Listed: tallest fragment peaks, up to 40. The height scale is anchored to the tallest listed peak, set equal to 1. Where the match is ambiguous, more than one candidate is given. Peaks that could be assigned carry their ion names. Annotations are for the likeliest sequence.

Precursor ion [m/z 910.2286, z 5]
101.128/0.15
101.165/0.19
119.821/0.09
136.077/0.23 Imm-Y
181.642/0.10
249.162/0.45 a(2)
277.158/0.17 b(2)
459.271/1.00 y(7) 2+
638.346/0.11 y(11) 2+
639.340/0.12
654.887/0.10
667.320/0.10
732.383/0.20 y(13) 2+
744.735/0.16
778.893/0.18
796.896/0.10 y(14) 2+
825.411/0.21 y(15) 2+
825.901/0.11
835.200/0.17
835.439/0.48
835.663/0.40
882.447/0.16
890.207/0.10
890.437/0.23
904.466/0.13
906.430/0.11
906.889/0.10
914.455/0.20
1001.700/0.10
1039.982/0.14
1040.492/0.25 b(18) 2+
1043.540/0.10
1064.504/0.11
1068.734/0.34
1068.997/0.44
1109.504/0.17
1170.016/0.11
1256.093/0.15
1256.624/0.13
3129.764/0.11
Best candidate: LYDGEDVEGFNQKDLKDLMQEGDEEGEGMSGVDPRYVINR
Confidence: 60%
Observed mass: 4546.107 Da

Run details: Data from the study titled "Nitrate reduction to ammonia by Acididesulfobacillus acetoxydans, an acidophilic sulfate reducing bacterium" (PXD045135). The sample originates from Acididesulfobacillus acetoxydans. Conditions of this sample: strain: DSM 29876; material: cells; medium: anoxic basal medium with glycerol and yeast extract; time: mid-exponential phase; treatment: sulfate as electron acceptor (20 mM sulfate). The peptides result from digestion with trypsin. Recorded with HCD fragmentation (instrument: Orbitrap Exploris 480).